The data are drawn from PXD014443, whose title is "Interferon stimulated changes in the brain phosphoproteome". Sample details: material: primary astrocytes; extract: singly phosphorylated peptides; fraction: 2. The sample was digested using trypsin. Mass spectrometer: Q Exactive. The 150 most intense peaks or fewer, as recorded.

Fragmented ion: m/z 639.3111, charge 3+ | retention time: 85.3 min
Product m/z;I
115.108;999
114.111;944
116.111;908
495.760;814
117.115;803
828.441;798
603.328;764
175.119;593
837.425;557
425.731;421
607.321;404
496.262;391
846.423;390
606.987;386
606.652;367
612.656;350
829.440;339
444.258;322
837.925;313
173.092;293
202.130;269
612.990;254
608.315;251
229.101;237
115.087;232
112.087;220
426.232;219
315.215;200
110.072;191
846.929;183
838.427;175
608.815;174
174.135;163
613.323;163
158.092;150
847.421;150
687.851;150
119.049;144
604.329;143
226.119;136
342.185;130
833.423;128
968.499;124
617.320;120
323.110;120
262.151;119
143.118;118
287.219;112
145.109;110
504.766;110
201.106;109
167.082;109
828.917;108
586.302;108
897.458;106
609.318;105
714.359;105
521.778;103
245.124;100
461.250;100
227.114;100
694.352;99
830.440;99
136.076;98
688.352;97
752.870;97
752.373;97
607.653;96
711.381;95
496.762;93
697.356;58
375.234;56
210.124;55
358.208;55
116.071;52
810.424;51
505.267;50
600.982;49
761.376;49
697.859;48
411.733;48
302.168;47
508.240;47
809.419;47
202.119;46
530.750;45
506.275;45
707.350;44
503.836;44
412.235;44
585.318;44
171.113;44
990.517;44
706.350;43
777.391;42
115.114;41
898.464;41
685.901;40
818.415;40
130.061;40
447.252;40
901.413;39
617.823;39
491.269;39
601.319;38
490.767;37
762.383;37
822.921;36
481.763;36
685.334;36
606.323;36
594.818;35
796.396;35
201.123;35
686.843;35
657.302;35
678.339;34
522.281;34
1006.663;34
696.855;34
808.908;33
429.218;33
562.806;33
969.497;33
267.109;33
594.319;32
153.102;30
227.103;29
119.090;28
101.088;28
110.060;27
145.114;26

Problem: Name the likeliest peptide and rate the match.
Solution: [iTRAQ4plex]-GIEYSRAS[Phospho]PQPMISR (0.99)

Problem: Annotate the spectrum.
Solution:
175.119,y1+
262.151,y2+
375.234,y3+
603.328,y5+
302.168,y5++
828.441,y7+
202.130,b1+
315.215,b2+
444.258,b3+
694.352,b5+
425.731,b6++
461.250,b7++
657.302,b10++
158.092,y1-NH3+
245.124,y2-NH3+
358.208,y3-NH3+
585.318,y5-H2O+
586.302,y5-NH3+
714.359,y6-NH3+
810.424,y7-H2O+
897.458,y8-H3PO4+
968.499,y9-H3PO4+
562.806,y10-H3PO4++
606.323,y11-H3PO4++
687.851,y12-H3PO4++
752.373,y13-H3PO4++
808.908,y14-H3PO4++
833.423,b6-NH3+
990.517,b8-H3PO4+
495.760,b8-H3PO4++
608.315,b10-H3PO4++
174.135,a1+
287.219,a2+
606.652,precursor-H3PO4+++
201.106,int. PM-CO
201.123,int. IS
226.119,int. PQ
229.101,int. PM
342.185,int. PMI
429.218,int. PMIS
112.087,Imm-R-NH3
136.076,Imm-Y
145.109,cleaved tag
114.111,tag reporter
115.108,tag reporter
115.114,tag reporter
116.111,tag reporter
117.115,tag reporter
426.232,b6++ 13C
496.262,b8-H3PO4++ 13C
496.762,b8-H3PO4++ 13C2
604.329,y5+ 13C
606.987,precursor-H3PO4+++ 13C
607.321,precursor-H3PO4+++ 13C2
607.653,precursor-H3PO4+++ 13C3
608.815,b10-H3PO4++ 13C
609.318,b10-H3PO4++ 13C2
688.352,y12-H3PO4++ 13C
752.870,y13-H3PO4++ 13C
829.440,y7+ 13C
830.440,y7+ 13C2
898.464,y8-H3PO4+ 13C
969.497,y9-H3PO4+ 13C

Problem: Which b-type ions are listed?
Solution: b1, b2, b3, b5, b6, b7 and b10.

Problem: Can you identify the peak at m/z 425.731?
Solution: At m/z 425.731: b6++, corresponding to the first 6 residues (GIEYSR), charge 2+.

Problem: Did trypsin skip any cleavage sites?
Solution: The sequence shows 1: after R6.